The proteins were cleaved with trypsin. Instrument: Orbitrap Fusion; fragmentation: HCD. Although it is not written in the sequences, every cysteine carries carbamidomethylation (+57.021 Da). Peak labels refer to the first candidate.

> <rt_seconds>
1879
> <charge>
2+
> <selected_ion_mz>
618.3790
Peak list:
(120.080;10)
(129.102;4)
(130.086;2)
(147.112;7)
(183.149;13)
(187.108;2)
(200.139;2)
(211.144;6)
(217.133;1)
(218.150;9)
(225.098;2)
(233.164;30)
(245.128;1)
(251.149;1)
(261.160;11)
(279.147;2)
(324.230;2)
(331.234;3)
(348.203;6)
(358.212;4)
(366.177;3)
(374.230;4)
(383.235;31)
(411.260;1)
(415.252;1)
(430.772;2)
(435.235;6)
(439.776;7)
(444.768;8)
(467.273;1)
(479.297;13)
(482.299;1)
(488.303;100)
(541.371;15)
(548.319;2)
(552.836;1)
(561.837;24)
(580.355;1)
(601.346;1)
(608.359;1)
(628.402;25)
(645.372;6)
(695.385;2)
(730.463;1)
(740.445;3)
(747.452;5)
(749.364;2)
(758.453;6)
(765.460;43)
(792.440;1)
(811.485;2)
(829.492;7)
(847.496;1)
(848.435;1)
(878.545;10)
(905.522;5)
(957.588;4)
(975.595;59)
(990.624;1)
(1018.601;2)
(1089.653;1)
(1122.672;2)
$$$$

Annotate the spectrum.
120.080 (immonium F), 129.102 (y1-18), 130.086 (y1-17), 147.112 (y1), 183.149 (internal PI-28), 200.139 (y2-18), 211.144 (internal PI), 217.133 (internal FP-28), 218.150 (y2), 225.098 (internal HS), 233.164 (a2), 245.128 (internal FP), 251.149 (internal IH), 261.160 (b2), 324.230 (internal PII), 331.234 (y3), 348.203 (internal PIH), 358.212 (b3), 374.230 (y7-18^2), 383.235 (y7^2), 411.260 (internal SPII), 430.772 (y8-18^2), 435.235 (internal PIHS), 439.776 (y8^2), 479.297 (y9-18^2), 488.303 (y9^2), 541.371 (y5), 552.836 (y10-18^2), 561.837 (y10^2), 608.359 (b5), 628.402 (y6), 645.372 (internal PIHSPI), 695.385 (b6), 747.452 (y7-18), 765.460 (y7), 792.440 (b7), 878.545 (y8), 905.522 (b8), 957.588 (y9-18), 975.595 (y9), 1018.601 (b9), 1089.653 (b10), 1122.672 (y10)

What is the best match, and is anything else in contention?
IFPIHSPIIAK - confident

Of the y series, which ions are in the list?
y1, y2, y3, y5, y6, y7, y8, y9 and y10.

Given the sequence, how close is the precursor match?
We calculate m/z 618.3792, so the error is -0.3 ppm.